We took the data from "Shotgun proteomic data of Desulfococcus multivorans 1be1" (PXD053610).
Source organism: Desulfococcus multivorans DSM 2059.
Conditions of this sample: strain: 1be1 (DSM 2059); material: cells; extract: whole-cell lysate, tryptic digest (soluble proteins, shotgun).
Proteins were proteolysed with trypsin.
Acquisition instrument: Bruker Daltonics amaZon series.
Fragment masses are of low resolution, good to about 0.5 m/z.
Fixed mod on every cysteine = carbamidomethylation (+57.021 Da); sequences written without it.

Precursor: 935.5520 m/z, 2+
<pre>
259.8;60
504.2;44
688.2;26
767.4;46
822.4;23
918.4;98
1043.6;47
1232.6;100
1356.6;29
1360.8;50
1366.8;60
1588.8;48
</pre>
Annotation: 259.8 is y2; 504.2 is y4; 1232.6 is y11; 1360.8 is y13; 1588.8 is y15; 1366.8 is b14
Peptide matches:
1) APILDGAQMGSLLVPFIK, 90%
PTMs: none; Formula: C87H144N20O23S; Calculated monoisotopic mass: 1869.0434 Da; Precursor mass error: +24.6 ppm; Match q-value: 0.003; Source protein: Sulfite reductase, dissimilatory-type alpha subunit (dsmv_2205, S7TVX7); Neutral mass: 1869.089 Da